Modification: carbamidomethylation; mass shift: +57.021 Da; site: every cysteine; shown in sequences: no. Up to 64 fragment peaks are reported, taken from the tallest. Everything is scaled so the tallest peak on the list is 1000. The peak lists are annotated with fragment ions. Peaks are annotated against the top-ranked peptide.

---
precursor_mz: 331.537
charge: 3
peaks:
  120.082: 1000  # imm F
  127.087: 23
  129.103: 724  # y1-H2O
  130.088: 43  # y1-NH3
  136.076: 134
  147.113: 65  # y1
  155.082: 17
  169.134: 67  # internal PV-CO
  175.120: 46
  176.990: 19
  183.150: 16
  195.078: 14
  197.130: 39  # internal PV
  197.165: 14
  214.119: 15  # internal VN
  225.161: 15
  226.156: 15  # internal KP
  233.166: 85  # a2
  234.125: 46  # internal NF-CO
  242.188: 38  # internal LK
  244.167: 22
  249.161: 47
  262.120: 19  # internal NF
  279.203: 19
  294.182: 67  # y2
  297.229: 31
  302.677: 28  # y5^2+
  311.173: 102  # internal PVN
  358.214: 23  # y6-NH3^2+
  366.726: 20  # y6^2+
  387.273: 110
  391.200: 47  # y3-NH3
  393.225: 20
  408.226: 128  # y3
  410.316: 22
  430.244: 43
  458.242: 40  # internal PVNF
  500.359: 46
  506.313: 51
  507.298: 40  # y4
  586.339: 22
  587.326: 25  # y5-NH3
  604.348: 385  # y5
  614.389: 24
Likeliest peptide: FLKPVNFK
Confidence: strong, 90%
PTMs: none
Molecular formula: C50H77N11O10
Matched intensity: 80%
Cleavages seen: 6 of 7
Stretches of unproven order: F1-L2

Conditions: The sample material stems from Arabidopsis thaliana. Recorded for this sample: strain: Col-0; genotype: wild type; material: seedlings (cotyledons); treatment: lincomycin; time: 6 days after sowing; extract: soluble protein fraction. The protease used was trypsin. Instrument | Q Exactive.